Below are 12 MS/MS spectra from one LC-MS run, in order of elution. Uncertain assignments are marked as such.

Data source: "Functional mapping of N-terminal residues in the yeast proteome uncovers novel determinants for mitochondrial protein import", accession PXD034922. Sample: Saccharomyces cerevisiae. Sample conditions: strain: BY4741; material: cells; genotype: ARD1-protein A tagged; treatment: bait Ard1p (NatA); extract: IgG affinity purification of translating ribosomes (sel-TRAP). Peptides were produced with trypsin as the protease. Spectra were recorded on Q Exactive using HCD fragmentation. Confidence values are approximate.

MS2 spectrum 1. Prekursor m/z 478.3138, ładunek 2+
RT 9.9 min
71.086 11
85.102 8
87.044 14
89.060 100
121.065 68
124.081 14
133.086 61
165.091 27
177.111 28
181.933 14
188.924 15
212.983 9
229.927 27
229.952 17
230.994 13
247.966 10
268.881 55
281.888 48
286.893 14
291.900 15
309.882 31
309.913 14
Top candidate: no confident match

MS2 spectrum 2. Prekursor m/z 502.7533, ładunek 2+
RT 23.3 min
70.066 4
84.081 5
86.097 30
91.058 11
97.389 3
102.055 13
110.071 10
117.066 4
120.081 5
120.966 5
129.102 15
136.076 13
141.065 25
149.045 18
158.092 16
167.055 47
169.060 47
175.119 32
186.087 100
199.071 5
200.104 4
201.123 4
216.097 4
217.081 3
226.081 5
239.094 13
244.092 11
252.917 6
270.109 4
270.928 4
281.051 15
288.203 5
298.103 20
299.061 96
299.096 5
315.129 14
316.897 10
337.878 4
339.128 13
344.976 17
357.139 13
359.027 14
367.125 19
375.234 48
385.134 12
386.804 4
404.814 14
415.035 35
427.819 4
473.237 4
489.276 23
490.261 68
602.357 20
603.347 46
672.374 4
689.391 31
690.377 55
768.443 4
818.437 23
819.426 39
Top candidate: unidentified
Part of the spectrum fits: ANESLNSLR (2+, m/z 502.26): y1 175.12, b2 186.09, y2 288.20, b3 315.13, y3 375.23, y4 489.28, y6 689.39, y7 818.44

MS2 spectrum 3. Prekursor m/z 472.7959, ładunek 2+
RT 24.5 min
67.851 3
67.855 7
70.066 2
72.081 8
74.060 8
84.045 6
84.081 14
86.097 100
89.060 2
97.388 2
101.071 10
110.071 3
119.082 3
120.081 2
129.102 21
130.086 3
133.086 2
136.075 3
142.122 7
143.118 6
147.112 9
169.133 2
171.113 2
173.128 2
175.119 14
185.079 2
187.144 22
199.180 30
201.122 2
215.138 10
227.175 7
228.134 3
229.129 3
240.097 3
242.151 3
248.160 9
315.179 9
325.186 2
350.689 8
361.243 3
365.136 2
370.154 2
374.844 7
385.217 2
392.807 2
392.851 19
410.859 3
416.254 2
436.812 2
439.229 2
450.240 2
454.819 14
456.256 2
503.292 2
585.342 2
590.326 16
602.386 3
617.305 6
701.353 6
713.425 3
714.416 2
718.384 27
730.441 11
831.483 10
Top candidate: LTQQLITK
Confidence in the match: medium
Alternatives: none
Ions assigned:
| m/z | ion |
|---|---|
| 74.06 | imm(T) |
| 84.05 | imm(Q-NH3) |
| 84.08 | imm(K-NH3) |
| 86.10 | imm(L/I) |
| 101.07 | imm(Q) |
| 129.10 | y1-H2O |
| 130.09 | y1-NH3 |
| 147.11 | y1 |
| 187.14 | a2 |
| 215.14 | b2 |
| 248.16 | y2 |
| 325.19 | b3-H2O |
| 361.24 | y3 |
| 602.39 | y5 |
| 730.44 | y6 |
| 831.48 | y7 |

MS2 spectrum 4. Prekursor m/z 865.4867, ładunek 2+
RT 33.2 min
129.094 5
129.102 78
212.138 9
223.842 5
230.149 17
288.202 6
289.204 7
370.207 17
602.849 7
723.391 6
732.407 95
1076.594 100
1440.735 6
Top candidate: unknown

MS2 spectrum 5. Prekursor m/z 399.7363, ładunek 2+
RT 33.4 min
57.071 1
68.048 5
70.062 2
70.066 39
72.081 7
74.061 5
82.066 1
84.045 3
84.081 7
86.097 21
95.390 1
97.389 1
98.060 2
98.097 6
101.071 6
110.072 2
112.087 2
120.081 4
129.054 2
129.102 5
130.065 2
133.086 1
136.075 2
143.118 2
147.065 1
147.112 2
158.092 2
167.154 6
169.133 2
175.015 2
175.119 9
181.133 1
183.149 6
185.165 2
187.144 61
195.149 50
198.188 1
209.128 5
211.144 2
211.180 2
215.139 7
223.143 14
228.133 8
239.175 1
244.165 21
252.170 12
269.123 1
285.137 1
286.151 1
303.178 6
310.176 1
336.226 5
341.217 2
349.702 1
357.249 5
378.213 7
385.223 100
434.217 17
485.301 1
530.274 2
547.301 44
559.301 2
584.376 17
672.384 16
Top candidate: none found

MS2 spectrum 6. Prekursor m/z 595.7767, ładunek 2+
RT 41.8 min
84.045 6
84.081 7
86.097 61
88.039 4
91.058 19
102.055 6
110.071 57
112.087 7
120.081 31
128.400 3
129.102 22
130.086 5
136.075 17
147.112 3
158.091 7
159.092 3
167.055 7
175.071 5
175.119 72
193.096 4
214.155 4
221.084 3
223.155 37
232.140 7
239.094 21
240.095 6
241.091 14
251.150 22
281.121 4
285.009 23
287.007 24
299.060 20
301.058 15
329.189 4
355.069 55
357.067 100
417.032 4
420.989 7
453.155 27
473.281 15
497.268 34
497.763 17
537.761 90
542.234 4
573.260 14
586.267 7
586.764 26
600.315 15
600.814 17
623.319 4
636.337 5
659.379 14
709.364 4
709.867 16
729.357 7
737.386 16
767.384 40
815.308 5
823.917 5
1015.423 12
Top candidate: unknown

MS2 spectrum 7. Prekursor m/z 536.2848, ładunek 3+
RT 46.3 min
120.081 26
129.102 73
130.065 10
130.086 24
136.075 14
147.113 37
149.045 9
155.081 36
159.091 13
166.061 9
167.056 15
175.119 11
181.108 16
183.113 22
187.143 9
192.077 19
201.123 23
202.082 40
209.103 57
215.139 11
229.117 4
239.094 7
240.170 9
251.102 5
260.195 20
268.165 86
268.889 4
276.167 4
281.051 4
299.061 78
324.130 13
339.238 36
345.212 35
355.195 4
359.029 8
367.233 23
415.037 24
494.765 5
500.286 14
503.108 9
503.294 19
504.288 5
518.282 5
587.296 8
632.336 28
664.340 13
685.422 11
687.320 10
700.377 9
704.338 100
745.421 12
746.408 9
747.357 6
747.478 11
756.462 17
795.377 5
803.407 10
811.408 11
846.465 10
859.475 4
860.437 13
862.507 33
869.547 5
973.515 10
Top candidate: DYKPGSITLENITR
Confidence in the match: fairly high
Alternatives: none
Modified residues: none | Formula: C70H115N19O24 | Precursor mass error: -2.3 ppm | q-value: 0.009
Ions assigned:
| m/z | ion |
|---|---|
| 136.08 | imm(Y) |
| 175.12 | y1 |
| 251.10 | a2 |
| 276.17 | y2 |
| 503.29 | y4 |
| 632.34 | y5 |
| 745.42 | y6 |
| 746.41 | y13++ |
| 846.47 | y7 |
Apparently also in the isolation window: AHDLLNFIK (2+, m/z 535.80): y1 147.11, b2 209.10, y2 260.20, b3 324.13, b6 664.34, y6 747.48, b7 811.41, y7 862.51

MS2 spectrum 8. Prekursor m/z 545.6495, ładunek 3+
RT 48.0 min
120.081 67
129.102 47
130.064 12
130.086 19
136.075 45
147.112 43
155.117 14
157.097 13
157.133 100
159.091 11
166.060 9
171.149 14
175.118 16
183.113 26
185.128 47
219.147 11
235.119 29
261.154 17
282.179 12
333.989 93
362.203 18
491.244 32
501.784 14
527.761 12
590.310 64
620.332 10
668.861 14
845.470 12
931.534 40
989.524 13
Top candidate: none found

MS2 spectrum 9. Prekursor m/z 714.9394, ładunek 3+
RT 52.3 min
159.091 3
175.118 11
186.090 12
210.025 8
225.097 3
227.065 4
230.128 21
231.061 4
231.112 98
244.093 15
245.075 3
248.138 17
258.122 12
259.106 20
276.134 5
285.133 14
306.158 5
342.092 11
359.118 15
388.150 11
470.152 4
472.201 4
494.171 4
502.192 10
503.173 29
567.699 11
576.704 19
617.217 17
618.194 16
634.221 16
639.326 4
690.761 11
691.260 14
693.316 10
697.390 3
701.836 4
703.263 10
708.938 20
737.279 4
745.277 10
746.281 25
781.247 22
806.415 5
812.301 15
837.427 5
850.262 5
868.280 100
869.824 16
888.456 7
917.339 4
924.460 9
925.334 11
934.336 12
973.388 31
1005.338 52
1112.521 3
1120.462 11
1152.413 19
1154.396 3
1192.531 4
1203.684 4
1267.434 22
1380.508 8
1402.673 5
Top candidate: no reliable match

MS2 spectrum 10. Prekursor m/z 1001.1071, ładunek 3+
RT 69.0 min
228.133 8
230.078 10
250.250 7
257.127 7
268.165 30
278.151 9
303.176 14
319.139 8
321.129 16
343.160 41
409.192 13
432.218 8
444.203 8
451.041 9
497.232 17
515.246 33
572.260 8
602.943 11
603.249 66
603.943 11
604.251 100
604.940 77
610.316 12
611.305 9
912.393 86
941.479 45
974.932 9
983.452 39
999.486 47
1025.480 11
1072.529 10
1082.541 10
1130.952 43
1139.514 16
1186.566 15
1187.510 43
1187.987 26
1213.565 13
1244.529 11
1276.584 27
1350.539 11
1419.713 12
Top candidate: none found

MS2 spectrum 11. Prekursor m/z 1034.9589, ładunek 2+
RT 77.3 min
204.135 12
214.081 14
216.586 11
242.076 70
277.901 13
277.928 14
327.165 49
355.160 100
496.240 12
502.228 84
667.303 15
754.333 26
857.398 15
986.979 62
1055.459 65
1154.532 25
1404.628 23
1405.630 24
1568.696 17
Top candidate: no confident match

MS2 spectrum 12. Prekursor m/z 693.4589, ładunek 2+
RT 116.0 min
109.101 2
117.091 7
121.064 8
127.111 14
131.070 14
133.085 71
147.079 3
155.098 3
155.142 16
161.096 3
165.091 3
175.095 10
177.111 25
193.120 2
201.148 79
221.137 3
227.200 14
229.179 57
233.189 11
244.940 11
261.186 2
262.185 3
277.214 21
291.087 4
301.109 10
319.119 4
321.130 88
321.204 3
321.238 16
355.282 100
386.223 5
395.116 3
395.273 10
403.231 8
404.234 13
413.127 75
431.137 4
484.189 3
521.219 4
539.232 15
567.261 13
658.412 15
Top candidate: unassigned